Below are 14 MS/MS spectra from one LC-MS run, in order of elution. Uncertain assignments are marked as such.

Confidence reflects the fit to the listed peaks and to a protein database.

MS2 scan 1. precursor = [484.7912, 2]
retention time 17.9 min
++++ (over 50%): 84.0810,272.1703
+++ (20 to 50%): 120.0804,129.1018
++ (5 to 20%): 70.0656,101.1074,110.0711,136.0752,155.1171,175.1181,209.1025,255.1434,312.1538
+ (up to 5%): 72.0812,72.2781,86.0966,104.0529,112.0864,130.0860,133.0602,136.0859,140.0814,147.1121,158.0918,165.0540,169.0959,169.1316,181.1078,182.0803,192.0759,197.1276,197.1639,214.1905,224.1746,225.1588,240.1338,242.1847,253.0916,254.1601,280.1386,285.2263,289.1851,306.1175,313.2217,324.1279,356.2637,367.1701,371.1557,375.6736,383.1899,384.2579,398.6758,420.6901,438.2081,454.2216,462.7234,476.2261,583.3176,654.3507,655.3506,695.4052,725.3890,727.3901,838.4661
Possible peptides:
  KIAAPVDPR picked at isotope +2, probability 0.99
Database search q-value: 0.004 | Order taken from the database: P5-D7
Peak identities: 272.1703 y2, 84.0810 imm K-17, 175.1181 y1, 312.1538 PVD internal, 70.0656 imm P, 101.1074 a1, 255.1434 y2-17, 725.3890 y7, 86.0966 imm L/I, 356.2637 a4, 383.1899 APVD internal, 384.2579 b4, 254.1601 y2-18, 695.4052 b7, 224.1746 b2-18, 583.3176 y5, 214.1905 a2, 72.0812 imm V, 112.0864 imm R-17, 158.0918 y1-17, 655.3506 y6 13C, 240.1338 AAP internal, 285.2263 a3, 242.1847 b2, 654.3507 y6, 225.1588 b2-17, 313.2217 b3, 838.4661 y8

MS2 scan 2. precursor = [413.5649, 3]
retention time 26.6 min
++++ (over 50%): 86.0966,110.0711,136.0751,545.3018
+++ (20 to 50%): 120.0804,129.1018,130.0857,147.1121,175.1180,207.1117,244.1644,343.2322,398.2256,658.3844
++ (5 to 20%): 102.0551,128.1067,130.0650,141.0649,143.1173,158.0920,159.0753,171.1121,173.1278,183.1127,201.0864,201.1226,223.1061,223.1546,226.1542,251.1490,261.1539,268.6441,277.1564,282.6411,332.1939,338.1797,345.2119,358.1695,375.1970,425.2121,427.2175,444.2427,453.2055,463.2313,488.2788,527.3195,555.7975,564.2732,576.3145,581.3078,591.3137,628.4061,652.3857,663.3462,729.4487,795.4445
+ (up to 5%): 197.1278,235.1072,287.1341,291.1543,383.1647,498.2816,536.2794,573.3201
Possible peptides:
  KN[+0.9840]SIHIGIAER, probability 0.99
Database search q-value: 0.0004 | Order taken from the database: S3-I4, A9-E10
Peak identities: 86.0966 imm L/I, 110.0711 imm H, 545.3018 y5, 658.3844 y6, 175.1180 y1, 398.2256 y7^2+, 173.1278 SI-28 internal, 375.1970 y3, 251.1490 IH internal, 171.1121 IG internal, 488.2788 y4, 795.4445 y7, 223.1546 IH-28 internal, 453.2055 N[+0.9840]SIH internal, 338.1797 SIH internal, 201.1226 SI internal, 143.1173 IG-28 internal, 444.2427 b4, 564.2732 b5-17, 282.6411 b5-17^2+, 427.2175 b4-17, 358.1695 y3-17, 555.7975 y10^2+, 102.0551 imm E, 158.0920 y1-17, 183.1127 SI-18 internal, 201.0864 AE internal, 291.1543 b5^2+, 498.2816 y9^2+, 287.1341 y2-17

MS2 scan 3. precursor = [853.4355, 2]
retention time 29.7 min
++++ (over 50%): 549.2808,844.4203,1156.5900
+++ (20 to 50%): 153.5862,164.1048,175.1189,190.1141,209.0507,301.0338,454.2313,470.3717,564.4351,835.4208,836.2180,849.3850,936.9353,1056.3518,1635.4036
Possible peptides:
  RIESIKEGQDVMGSR picked at isotope +1, probability 0.60
  anything else, probability 0.40
Peak identities: 549.2808 y5, 844.4203 p-17^2+, 1156.5900 b10, 175.1189 y1, 849.3850 y8

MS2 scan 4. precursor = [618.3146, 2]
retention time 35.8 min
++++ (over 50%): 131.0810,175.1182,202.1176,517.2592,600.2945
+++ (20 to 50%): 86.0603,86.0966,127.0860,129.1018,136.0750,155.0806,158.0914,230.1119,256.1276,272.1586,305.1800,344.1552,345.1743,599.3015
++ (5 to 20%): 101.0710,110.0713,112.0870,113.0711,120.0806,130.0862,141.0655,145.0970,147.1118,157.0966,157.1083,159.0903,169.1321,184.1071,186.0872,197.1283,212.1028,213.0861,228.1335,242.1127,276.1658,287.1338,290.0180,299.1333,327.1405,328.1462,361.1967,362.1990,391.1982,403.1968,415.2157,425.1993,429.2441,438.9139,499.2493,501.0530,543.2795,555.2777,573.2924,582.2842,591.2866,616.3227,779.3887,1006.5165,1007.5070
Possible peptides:
  [+57.0215]-TAGGIYVPDSAK, probability 0.70
  anything else, probability 0.30
Peak identities: 517.2592 y5, 202.1176 a2, 131.0810 a1, 129.1018 y1-18, 230.1119 b2, 86.0966 imm L/I, 599.3015 y6-17, 305.1800 y3, 136.0750 imm Y, 344.1552 b4, 147.1118 y1, 1006.5165 y10, 779.3887 y7, 499.2493 y5-18, 616.3227 y6, 228.1335 GGI internal, 287.1338 b3, 391.1982 GGIY internal, 130.0862 y1-17, 212.1028 b2-18, 186.0872 AGG internal

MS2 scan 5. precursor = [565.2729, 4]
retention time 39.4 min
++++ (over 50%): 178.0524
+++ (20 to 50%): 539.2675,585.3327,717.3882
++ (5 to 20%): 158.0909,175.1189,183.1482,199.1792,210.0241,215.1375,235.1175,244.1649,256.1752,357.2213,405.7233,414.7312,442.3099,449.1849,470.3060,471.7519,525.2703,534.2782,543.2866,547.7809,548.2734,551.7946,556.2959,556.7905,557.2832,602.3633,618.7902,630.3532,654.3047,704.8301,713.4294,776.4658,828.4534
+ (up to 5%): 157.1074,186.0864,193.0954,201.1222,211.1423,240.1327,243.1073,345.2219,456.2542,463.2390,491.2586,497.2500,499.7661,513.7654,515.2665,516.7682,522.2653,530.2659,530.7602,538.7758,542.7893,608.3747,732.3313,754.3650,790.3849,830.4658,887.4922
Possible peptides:
  NAPHTASAVTANEWERPYSR picked at isotope +1, probability 0.90
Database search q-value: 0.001 | Order taken from the database: N1-A2, P3-A8, N12-E13, W14-R16, P17-S19
Peak identities: 704.8301 y11^2+, 175.1189 y1, 654.3047 y10^2+, 618.7902 y9^2+, 158.0909 a2, 732.3313 b8-18, 522.2653 y4, 157.1074 y1-18, 186.0864 b2, 790.3849 y6-17, 497.2500 y7^2+, 754.3650 y12^2+

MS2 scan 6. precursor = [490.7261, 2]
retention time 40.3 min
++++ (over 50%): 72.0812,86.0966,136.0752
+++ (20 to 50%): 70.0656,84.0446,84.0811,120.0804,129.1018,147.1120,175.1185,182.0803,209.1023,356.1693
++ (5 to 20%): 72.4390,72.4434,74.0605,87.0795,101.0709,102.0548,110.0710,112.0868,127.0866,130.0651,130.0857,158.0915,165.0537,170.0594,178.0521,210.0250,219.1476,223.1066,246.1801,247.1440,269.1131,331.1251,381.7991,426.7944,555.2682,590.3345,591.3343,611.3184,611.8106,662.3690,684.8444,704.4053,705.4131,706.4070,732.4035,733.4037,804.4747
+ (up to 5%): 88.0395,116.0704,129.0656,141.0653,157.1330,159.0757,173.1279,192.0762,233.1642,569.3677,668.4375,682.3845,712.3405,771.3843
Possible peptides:
  AHFLGGESY, probability 0.50
  anything else, probability 0.50
Peak identities: 86.0966 imm L/I, 136.0752 imm Y, 120.0804 imm F, 182.0803 y1, 356.1693 b3, 209.1023 b2, 84.0446 imm E-18, 102.0548 imm E, 110.0710 imm H, 269.1131 y2, 331.1251 GGES internal, 712.3405 b7

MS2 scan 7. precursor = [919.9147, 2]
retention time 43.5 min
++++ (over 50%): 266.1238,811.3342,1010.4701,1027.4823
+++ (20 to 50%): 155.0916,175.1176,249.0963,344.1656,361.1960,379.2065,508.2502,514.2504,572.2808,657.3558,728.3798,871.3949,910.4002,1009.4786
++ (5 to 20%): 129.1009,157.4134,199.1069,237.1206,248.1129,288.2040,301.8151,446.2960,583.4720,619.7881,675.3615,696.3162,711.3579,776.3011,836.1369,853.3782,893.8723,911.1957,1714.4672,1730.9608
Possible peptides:
  HQLEGMDPSDRYFSR picked at isotope +1, probability 0.99
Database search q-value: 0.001 | Order taken from the database: H1-Q2, G5-M6, P8-D10, Y12-S14
Peak identities: 811.3342 b7, 1027.4823 y8, 266.1238 b2, 1010.4701 y8-17, 514.2504 y8^2+, 728.3798 y5, 379.2065 b3, 508.2502 b4, 175.1176 y1, 1009.4786 y8-18, 249.0963 b2-17, 361.1960 b3-18, 910.4002 p-18^2+, 572.2808 y4, 248.1129 b2-18, 696.3162 b6, 711.3579 y5-17

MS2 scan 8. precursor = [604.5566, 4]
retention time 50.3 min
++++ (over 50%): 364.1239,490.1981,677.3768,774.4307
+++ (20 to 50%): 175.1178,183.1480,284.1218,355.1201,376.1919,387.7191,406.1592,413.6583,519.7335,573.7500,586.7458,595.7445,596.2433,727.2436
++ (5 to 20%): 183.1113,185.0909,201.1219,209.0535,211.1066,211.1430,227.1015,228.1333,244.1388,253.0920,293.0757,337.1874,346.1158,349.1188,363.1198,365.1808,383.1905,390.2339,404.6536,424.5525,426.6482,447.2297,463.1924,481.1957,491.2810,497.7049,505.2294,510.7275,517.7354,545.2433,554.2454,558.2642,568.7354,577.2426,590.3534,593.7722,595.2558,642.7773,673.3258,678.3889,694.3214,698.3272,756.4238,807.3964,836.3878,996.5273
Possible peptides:
  LNN[+0.9840]HDVLHDEKDPLPSVTGSVK, probability 0.75
  LN[+0.9840]NHDVLHDEKDPLPSVTGSVK, probability 0.10
  anything else, probability 0.15
Same sequence; the site is what is uncertain.
Peak identities (first sequence): 774.4307 y8, 677.3768 y7, 387.7191 y8^2+, 694.3214 b6, 463.1924 b4-17, 491.2810 y5, 756.4238 y8-18, 390.2339 y4, 228.1333 b2, 577.2426 b5-18, 590.3534 y6, 595.2558 b5, 211.1066 b2-17, 807.3964 b7

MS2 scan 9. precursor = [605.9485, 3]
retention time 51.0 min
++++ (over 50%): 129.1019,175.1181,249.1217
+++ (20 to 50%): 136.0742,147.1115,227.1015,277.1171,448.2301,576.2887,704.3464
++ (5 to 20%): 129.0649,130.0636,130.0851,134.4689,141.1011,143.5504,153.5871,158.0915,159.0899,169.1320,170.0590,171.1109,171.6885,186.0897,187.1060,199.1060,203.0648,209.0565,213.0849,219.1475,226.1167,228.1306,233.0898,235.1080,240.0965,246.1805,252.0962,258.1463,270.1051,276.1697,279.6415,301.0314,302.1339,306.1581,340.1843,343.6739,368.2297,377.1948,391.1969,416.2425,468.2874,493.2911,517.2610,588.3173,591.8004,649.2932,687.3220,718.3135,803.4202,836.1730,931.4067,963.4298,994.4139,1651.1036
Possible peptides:
  FEDFKDETVQQAAMR picked at isotope +1, probability 0.99
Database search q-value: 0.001 | Order taken from the database: F1-E2, D3-D6, E7-T8
Peak identities: 249.1217 a2, 175.1181 y1, 704.3464 y6, 448.2301 y4, 576.2887 y5, 277.1171 b2, 377.1948 y3, 687.3220 y6-17, 306.1581 y2, 994.4139 b8-18, 158.0915 y1-17, 803.4202 y7, 391.1969 DFK internal, 517.2610 y9^2+, 649.2932 b5-18

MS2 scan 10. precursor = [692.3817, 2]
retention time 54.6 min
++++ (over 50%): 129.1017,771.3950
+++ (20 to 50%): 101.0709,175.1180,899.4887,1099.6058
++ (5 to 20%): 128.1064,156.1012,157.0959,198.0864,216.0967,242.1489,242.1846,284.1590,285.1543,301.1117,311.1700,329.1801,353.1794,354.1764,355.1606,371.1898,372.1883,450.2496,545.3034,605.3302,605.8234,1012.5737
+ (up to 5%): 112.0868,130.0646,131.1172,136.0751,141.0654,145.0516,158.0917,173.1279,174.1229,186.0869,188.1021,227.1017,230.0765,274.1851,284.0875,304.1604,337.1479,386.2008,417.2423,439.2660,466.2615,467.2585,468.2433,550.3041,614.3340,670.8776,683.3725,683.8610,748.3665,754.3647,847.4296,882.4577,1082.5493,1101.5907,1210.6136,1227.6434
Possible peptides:
  [+43.0058]-IQSLKPEQIER, probability 0.90
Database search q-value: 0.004 | Order taken from the database: P6-E7
Peak identities: 771.3950 y6, 129.1017 a1, 101.0709 imm Q, 899.4887 y7, 175.1180 y1, 1099.6058 y9, 198.0864 QS-18 internal, 353.1794 EQI-18 internal, 354.1764 b3-18, 285.1543 b2, 605.8234 y10-17^2+, 311.1700 QSL-18 internal, 1012.5737 y8, 371.1898 EQI internal, 545.3034 y4, 216.0967 QS internal, 372.1883 b3, 355.1606 b3-17, 605.3302 b10^2+, 242.1489 QI internal, 450.2496 y7^2+, 329.1801 QSL internal, 242.1846 LK internal, 157.0959 b1, 550.3041 y9^2+, 614.3340 y10^2+, 683.8610 p-17^2+, 158.0917 y1-17, 754.3647 y6-17, 304.1604 y2, 467.2585 b4-18, 468.2433 b4-17, 882.4577 y7-17, 112.0868 imm R-17, 188.1021 QS-28 internal, 683.3725 p-18^2+, 386.2008 y6^2+, 417.2423 y3, 227.1017 PE internal

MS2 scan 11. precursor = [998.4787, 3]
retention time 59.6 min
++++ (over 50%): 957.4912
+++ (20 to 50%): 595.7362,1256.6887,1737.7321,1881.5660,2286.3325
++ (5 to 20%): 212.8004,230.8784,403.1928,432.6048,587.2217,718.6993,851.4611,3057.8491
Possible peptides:
  METERGEENNVYGIDGLKPVEASAVER picked at isotope +1, probability 0.60
  anything else, probability 0.40
Peak identities: 957.4912 y9, 595.7362 b10^2+, 1737.7321 b15, 587.2217 b10-17^2+

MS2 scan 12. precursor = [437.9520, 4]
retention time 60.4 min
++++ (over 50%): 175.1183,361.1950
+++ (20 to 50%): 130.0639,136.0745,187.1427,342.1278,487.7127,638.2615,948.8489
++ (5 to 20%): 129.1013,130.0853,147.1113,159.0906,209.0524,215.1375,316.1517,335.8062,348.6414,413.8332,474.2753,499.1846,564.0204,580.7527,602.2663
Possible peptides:
  TLLEHNVEEGDIWR and a calcium ion in place of two protons (+37.947 Da), position not fixed by the fragments, probability 0.40
  anything else, probability 0.60
Peak identities: 361.1950 y2, 175.1183 y1, 187.1427 a2, 638.2615 b11^2+, 487.7127 b8^2+, 215.1375 b2, 474.2753 y3, 159.0906 imm W, 580.7527 b10^2+

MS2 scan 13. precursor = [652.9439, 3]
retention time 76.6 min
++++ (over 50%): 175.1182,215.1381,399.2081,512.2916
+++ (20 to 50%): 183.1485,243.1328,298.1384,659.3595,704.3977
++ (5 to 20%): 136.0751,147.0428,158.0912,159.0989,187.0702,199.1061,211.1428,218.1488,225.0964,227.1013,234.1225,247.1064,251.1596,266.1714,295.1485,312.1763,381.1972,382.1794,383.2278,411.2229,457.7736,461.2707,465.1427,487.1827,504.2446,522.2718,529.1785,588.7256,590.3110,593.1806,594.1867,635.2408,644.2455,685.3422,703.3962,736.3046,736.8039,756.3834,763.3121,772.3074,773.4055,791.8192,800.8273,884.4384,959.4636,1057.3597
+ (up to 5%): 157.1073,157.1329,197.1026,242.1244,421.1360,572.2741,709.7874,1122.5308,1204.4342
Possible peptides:
  IEPEAIEYGENFISHR with an iron(III) ion in place of three protons (+52.911 Da); the site is not settled, probability 0.90
Peak identities: 399.2081 y3, 215.1381 a2, 175.1182 y1, 512.2916 y4, 243.1328 b2, 659.3595 y5, 136.0751 imm Y, 773.4055 y6, 227.1013 EP internal, 312.1763 y2, 199.1061 EP-28 internal, 959.4636 y8, 382.1794 y3-17, 381.1972 y3-18, 504.2446 ENFI internal, 884.4384 y7-18, 225.0964 SH internal, 187.0702 GE internal, 593.1806 b5, 158.0912 y1-17, 295.1485 y2-17, 157.1073 y1-18, 1122.5308 y9, 197.1026 SH-28 internal

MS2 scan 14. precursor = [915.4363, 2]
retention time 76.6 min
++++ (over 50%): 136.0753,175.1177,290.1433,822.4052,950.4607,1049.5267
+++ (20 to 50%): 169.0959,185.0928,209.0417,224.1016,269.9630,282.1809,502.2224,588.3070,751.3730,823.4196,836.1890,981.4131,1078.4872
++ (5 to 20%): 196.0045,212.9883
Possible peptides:
  GTTYDELVQAYGEQVR picked at isotope +1, probability 0.90
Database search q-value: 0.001 | Order taken from the database: G1-L7, G12-V15
Peak identities: 136.0753 imm Y, 950.4607 y8, 1049.5267 y9, 175.1177 y1, 822.4052 y7, 588.3070 y5, 751.3730 y6, 1078.4872 b10

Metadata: The sample was prepared from Nitrospira moscoviensis. Recorded for this sample: run type: fraction series; strain: M-1; genome: NZ_CP011801.1; material: cells; medium: NOB mineral salts medium with nitrite; setting: membrane bioreactor, steady state; extract: soluble protein fraction, high pH reversed-phase fractionated; fraction: high pH fraction 3. Proteolytic enzyme: trypsin. Note that the instrument was Q Exactive.